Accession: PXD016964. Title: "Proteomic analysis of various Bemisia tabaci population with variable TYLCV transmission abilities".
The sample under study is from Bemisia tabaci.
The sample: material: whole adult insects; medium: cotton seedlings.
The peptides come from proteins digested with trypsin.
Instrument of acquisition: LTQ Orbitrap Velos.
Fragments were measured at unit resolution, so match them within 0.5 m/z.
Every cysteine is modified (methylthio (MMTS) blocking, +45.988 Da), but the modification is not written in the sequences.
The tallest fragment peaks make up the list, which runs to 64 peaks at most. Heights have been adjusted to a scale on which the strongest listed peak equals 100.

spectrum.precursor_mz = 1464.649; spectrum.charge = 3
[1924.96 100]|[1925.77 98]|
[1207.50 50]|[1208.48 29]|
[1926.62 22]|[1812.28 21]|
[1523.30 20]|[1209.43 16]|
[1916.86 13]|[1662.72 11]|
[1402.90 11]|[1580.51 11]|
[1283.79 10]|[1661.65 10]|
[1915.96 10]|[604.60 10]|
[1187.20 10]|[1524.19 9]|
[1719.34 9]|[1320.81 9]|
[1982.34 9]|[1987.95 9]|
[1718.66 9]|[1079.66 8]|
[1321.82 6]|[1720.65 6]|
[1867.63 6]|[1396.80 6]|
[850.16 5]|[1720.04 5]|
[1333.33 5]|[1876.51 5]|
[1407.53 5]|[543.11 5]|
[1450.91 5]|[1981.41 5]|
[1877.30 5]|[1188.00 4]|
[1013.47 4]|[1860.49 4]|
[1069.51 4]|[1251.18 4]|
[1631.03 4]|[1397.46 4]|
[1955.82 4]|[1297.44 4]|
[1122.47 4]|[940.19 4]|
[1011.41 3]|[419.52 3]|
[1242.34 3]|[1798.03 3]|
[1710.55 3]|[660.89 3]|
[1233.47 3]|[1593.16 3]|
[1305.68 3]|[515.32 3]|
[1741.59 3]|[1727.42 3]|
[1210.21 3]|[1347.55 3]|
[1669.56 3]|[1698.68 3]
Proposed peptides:
1. SVQDLPEWNYDGSSCYQ[Deamidated]SQGSNSDTYLIPVAMFKDPFR (less likely)
2. SVQDLPEWNYDGSSCYQSQGSNSDTYLIPVAMFKDPFR selected as M+1 (less likely)
3. SVQDLPEWNYDGSSCYQSQ[Deamidated]GSNSDTYLIPVAMFKDPFR (less likely)
4. SVQDLPEWNYDGSSCYQSQGSN[Deamidated]SDTYLIPVAMFKDPFR (less likely)
Protein: Glutamine synthetase (BEMITA_LOCUS6717, A0A7S5HG41)
Residues: 59-96
Annotated peaks (first sequence):
y8+ 1011.41
y10+ 1207.50
y10++ 604.60
y11+ 1320.81
y11++ 660.89
y19++ 1079.66
y21++ 1187.20
y23++ 1333.33
y24++ 1407.53
y27++ 1523.30
y28++ 1580.51
y30++ 1719.34
y31++ 1812.28
y33++ 1924.96
y34++ 1982.34
y36+++ 1402.90
b5+ 543.11
b9+ 1069.51
b11+ 1347.55
b28++ 1593.16
a5+ 515.32
y10+ iso1 1208.48
y11+ iso1 1321.82